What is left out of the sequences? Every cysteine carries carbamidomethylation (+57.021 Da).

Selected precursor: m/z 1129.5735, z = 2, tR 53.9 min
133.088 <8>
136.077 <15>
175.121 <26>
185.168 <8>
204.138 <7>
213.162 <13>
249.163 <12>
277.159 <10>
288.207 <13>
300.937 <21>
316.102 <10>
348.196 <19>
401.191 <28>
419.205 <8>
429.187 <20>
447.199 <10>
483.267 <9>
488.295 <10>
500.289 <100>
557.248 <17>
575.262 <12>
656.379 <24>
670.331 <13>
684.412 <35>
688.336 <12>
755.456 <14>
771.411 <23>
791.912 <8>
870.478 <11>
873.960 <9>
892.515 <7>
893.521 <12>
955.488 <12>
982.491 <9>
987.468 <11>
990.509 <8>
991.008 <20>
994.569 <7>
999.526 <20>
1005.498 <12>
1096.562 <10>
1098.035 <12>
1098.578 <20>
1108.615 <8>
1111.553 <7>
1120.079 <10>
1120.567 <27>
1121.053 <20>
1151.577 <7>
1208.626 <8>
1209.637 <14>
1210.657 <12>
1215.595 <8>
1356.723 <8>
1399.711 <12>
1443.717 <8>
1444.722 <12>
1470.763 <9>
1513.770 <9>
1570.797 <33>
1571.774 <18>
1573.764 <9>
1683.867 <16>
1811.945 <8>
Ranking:
* EM[+15.9949]GIQIGNSDVVEVDGVPIDR: 99%
Theoretical neutral mass: 2257.0896 Da | Explained intensity: 49% | Bonds covered: 12 of 20 | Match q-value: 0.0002 | Observed mass: 2257.132 Da | Order taken from the database: E1-I4, S9-V11, G16-V17, P18-D20
Identified fragments: 175.121 y1, 500.289 y4, 656.379 y6, 771.411 y7, 870.478 y8, 999.526 y9, 1098.578 y10, 1399.711 y13, 1513.770 y14, 1570.797 y15, 1683.867 y16, 1811.945 y17, 447.199 b4, 575.262 b5, 688.336 b6, 483.267 y4-17, 982.491 y9-17, 316.102 b3-18, 429.187 b4-18, 557.248 b5-18, 670.331 b6-18, 1120.567 precursor-18^2+, 1121.053 precursor-17^2+

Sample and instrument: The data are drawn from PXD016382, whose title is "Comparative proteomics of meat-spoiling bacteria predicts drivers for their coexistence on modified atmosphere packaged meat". Conditions of this sample: material: bacterial cells; medium: meat simulation medium; time: exponential growth phase. The digesting enzyme was trypsin. Instrument: Q Exactive HF-X (fragmentation by HCD).